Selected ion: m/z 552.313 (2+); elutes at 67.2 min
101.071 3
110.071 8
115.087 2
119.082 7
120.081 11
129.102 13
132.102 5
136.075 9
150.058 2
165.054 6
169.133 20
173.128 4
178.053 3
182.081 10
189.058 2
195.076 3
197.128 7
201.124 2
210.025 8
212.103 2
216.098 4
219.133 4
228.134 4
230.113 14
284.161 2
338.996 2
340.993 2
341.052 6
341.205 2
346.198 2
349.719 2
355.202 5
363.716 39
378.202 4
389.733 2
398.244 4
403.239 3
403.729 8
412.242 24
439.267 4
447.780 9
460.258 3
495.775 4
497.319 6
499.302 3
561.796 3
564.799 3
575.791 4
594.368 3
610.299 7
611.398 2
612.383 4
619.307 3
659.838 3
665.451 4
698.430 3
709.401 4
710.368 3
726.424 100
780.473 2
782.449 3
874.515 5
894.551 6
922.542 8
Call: TQIRLNPVY, probability 0.99
Modifications: none | Theoretical neutral mass: 1102.6135 Da | Share of listed intensity explained: 64% | Source protein: Peptidylprolyl isomerase domain and WD repeat-containing protein 1 (PPWD1, Q96BP3) | Organism: Homo sapiens | Order taken from the database: T1-Q2, I3-R4
What each peak is:
Q immonium	101.07
Y immonium	136.08
int. PV-CO	169.13
y1	182.08
int. PV	197.13
b2-H2O	212.10
int. LN	228.13
b2	230.11
b6-NH3^2	355.20
b6^2	363.72
y3	378.20
b7-H2O^2	403.24
b7-NH3^2	403.73
b7^2	412.24
int. IRLN	497.32
b4	499.30
b5-H2O	594.37
b5	612.38
a6	698.43
b6-NH3	709.40
b6	726.42
y7	874.52
a8	894.55
b8	922.54

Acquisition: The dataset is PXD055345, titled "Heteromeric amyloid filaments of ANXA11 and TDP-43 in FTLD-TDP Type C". Source organism: Homo sapiens. The protease used was chymotrypsin. Instrument: Q Exactive Plus (fragmentation by HCD).